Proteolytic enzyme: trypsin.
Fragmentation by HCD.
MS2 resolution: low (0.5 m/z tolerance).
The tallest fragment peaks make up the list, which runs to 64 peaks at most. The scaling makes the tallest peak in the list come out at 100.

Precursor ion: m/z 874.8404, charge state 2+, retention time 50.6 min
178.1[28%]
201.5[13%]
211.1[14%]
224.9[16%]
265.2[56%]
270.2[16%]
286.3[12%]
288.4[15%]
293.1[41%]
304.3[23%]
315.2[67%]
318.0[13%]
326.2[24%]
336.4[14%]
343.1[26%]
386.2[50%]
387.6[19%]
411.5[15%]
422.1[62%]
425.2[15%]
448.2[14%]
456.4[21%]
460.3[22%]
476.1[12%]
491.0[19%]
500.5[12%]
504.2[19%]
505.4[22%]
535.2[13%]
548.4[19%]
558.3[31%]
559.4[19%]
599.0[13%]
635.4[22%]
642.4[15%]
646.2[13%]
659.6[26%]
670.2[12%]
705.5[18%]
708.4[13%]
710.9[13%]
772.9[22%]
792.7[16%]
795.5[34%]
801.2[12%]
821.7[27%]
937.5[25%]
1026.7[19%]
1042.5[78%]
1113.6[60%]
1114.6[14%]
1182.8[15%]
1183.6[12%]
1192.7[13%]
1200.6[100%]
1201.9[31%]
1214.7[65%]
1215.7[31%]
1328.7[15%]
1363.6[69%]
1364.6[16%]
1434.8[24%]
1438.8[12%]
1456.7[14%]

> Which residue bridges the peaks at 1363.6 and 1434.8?
gap=71.2; residue=alanine (A); residue mass=71.0

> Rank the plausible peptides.
* ADQAYSSEMMDTDER (99%)

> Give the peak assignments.
y_2 (304.3), y_5 (635.4), y_9 (1113.6), y_10 (1200.6), y_11 (1363.6), y_12 (1434.8), b_3 (315.2), b_4 (386.2), y_2-H2O (286.3), y_11 isotope (1364.6)

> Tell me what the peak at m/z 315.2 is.
m/z 315.2 = b_3; the first 3 residues (ADQ), charge 1+.

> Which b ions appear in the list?
b3 and b4.